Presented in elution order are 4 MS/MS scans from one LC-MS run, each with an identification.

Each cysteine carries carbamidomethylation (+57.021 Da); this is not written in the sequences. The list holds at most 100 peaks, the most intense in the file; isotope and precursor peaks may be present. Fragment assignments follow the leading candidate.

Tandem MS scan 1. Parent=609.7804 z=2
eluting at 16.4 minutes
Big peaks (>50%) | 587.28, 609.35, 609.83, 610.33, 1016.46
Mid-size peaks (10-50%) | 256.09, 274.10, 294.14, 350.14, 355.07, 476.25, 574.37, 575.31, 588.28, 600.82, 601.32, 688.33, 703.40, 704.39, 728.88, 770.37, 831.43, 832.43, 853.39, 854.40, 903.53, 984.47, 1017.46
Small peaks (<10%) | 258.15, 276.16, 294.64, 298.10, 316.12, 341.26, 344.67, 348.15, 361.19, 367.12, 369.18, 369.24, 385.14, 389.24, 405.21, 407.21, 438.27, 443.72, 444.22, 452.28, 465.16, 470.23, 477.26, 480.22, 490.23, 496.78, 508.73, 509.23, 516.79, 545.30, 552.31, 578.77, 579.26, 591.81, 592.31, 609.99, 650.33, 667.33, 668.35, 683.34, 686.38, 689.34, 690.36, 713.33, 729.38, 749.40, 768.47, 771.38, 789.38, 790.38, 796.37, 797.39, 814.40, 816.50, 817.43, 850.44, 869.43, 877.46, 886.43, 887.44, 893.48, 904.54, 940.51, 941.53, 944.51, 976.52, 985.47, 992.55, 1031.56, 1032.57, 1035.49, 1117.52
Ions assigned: y6 at 683.34, y7 at 770.37, y8 at 869.43, y9 at 984.47, b3 at 350.14, y7 isotope at 771.38, y9 isotope at 985.47
ID: SFDVSSGYQTK
Certainty: 90%
Could also be: nothing close
Error: -8.4 ppm; Species: Myxococcus xanthus; Observed mass: 1217.546 Da
Likely also present: EGESIESALKR/2 at m/z 609.82, with b3 at 316.12, y5 at 574.37, y8 at 903.53, y9 at 1032.57

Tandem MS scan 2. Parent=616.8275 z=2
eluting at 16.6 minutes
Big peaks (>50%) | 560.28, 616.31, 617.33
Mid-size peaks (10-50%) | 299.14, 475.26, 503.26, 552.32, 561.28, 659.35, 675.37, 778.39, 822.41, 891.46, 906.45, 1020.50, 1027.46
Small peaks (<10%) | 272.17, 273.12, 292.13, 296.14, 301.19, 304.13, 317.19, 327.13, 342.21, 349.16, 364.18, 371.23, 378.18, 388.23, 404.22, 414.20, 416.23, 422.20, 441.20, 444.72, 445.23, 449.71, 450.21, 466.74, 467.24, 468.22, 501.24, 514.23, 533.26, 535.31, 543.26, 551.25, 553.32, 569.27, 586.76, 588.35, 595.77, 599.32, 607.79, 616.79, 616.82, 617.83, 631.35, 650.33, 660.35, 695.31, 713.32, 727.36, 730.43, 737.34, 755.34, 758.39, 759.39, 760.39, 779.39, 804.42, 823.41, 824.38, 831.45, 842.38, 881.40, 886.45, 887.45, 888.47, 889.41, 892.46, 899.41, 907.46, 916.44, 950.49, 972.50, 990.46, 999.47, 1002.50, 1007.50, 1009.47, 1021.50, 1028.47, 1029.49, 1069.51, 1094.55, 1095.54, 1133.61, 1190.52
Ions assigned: y4 at 404.22, y5 at 475.26, y6 at 588.35, y7 at 675.37, y8 at 804.42, y9 at 891.46, y10 at 1020.50, b3 at 342.21, b7 at 758.39, b9 at 886.45, y10-H2O at 1002.50, precursor++ at 616.82, b7 isotope at 759.39, b7 2nd isotope at 760.39, y9 isotope at 892.46, y10 isotope at 1021.50
ID: VLESESIAGATR
Certainty: 90%
Could also be: nothing close
Error: -0.3 ppm; Species: Myxococcus xanthus; Observed mass: 1231.640 Da

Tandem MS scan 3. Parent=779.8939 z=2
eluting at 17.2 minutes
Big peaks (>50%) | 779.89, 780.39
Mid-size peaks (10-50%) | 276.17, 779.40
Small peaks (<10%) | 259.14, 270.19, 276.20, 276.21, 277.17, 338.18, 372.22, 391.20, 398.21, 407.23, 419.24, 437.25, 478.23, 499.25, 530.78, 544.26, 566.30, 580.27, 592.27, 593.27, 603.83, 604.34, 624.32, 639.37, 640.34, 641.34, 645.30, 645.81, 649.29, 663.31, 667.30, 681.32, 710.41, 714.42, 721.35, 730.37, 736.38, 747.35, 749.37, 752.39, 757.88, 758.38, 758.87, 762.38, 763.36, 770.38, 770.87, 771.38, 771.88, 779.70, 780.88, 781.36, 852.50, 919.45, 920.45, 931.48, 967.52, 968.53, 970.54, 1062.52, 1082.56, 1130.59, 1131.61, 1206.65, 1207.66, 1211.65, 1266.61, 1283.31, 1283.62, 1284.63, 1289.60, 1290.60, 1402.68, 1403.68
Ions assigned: y2 at 276.17, y3 at 391.20, y4 at 478.23, y5 at 592.27, y8 at 919.45, y12 at 1289.60, y12++ at 645.30, y13 at 1402.68, b2 at 270.19, b6 at 640.34, b8 at 852.50, b9 at 967.52, b12 at 1283.62, y2-NH3 at 259.14, b12-NH3 at 1266.61, precursor-NH3++ at 771.38, precursor++ at 779.89, y2 isotope at 277.17, y5 isotope at 593.27, b6 isotope at 641.34, y12++ isotope at 645.81, precursor-NH3++ isotope at 771.88, precursor++ isotope at 780.39, y8 isotope at 920.45, b9 isotope at 968.53, b12 isotope at 1284.63, y12 isotope at 1290.60, y13 isotope at 1403.68
ID: RIPGTDIVDNSDTR
Certainty: 99%
Could also be: nothing close
Error: -0.9 ppm; Species: Myxococcus xanthus; Observed mass: 1557.773 Da

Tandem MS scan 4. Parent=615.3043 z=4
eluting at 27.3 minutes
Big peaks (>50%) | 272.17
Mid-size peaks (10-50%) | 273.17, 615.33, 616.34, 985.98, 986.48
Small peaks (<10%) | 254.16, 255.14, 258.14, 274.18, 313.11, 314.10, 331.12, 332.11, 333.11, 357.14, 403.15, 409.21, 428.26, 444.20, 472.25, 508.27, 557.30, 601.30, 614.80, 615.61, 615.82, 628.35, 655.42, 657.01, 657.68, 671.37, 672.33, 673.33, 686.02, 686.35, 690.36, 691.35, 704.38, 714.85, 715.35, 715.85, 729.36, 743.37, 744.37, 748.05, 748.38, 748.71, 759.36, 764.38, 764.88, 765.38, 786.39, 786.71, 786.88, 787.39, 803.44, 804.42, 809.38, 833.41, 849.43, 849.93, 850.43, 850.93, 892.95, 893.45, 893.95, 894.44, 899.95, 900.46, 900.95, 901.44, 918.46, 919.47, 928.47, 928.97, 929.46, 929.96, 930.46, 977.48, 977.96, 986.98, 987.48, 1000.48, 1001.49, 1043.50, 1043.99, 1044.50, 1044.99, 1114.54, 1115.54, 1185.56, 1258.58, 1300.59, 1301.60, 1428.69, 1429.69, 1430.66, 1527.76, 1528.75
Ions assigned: y2 at 272.17, y8++ at 472.25, y14++ at 786.39, y16++ at 899.95, y18+++ at 657.01, y19+++ at 686.02, y21+++ at 748.05, b3 at 332.11, b4 at 403.15, b8 at 759.36, b13 at 1258.58, b20+++ at 691.35, y2-H2O at 254.16, y2-NH3 at 255.14, b3-H2O at 314.10, internal SGI at 258.14, internal DASG at 331.12, y2 isotope at 273.17, y2 2nd isotope at 274.18, b3 isotope at 333.11, y19+++ isotope at 686.35, y21+++ isotope at 748.38, y21+++ 2nd isotope at 748.71
ID: TDDASGIVKDANAWAAETVRDPR
Certainty: 99%
Could also be: nothing close
Error: -0.1 ppm; Species: Myxococcus xanthus; Observed mass: 2457.188 Da

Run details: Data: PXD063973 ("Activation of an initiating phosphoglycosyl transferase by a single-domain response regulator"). Material from Myxococcus xanthus DK 1622 was analysed. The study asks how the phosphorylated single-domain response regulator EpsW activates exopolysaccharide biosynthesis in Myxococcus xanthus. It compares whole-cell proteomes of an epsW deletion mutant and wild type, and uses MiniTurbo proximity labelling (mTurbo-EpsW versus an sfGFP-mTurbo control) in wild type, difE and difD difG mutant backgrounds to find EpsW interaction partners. Recorded for this sample: strain: DK1622 background; material: cells. For digestion, trypsin was used. Run on Orbitrap Exploris 480, fragmented with HCD.